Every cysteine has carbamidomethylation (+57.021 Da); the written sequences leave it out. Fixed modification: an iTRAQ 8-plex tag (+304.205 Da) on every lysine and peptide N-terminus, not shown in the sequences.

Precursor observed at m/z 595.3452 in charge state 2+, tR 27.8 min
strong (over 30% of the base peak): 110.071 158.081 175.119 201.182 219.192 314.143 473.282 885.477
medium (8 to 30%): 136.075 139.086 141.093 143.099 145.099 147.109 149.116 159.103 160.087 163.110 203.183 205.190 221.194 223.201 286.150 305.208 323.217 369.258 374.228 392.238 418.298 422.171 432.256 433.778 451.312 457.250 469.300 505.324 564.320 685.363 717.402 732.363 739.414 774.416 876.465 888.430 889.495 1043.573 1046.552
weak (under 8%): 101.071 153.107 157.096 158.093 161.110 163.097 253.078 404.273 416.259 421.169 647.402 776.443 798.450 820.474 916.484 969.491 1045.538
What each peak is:
101.071 imm. Q
158.093 y1-17
175.119 y1
286.150 y2-17
392.238 b1
416.259 y3
473.282 y4
505.324 b2
685.363 y6
717.402 b4
774.416 b5
798.450 y7
Proposed peptides:
- SLPDGIQR (prob. 0.95)
Modifications: only the fixed ones; Theoretical neutral mass: 1188.6769 Da; Precursor error: -0.9 ppm; Intensity explained: 18%; Bond coverage: 5 of 7; Peptide ends: one end was not made by the enzyme; Order taken from the database: P3-D4, I6-Q7

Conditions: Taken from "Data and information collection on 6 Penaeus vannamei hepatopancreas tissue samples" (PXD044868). Sample species: Penaeus vannamei. Experimental condition: material: hepatopancreas; treatment: white spot syndrome virus infection; time: 12 h post infection. Peptides were generated by digestion with trypsin. Measurements were performed with Q Exactive HF as the instrument.